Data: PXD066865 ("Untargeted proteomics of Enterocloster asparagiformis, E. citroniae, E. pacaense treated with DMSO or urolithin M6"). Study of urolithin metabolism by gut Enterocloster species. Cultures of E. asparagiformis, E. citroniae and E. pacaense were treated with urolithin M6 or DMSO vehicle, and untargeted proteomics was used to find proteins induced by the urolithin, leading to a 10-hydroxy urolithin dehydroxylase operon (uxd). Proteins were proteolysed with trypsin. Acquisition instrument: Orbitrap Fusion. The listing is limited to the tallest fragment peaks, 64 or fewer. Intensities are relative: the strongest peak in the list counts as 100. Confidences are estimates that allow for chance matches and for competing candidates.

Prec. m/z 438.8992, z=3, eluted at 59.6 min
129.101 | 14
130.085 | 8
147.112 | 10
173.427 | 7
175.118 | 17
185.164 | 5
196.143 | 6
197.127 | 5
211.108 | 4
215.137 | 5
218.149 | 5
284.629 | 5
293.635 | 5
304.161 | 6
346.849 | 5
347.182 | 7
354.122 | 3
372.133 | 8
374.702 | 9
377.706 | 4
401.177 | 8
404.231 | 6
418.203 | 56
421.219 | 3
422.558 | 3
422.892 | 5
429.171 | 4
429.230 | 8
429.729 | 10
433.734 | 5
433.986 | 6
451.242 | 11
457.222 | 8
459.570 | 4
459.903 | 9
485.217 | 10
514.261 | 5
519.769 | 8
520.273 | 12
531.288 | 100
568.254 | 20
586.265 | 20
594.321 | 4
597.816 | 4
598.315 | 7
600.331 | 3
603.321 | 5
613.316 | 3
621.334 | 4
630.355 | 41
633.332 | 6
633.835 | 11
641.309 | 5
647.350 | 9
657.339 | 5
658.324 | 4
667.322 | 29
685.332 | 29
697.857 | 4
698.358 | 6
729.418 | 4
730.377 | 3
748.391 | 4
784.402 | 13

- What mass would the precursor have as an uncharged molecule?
  It comes to 1313.676 Da, via (m/z − 1.00728) × 3.

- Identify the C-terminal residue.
  R (arginine).

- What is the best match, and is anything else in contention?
  1) M[+15.9949]SHITVVLNER, probability 0.99

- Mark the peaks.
  y1 = 175.118; IT-H2O internal = 197.127; IT internal = 215.137; b5-H2O(2+) = 284.629; b5(2+) = 293.635; y2 = 304.161; b3-H2O = 354.122; b3 = 372.133; y3-NH3 = 401.177; y3 = 418.203; b4-CH4SO = 421.219; a4 = 457.222; b4 = 485.217; y4-NH3 = 514.261; y4 = 531.288; b5-H2O = 568.254; b5 = 586.265; b6-CH4SO = 621.334; y5 = 630.355; a6 = 657.339; b6-H2O = 667.322; b6 = 685.332; y6 = 729.418; b7 = 784.402

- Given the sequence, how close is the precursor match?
  That is an error of -0.3 ppm, since the calculated m/z is 438.8993.

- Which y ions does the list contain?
  y1, y2, y3, y4, y5 and y6.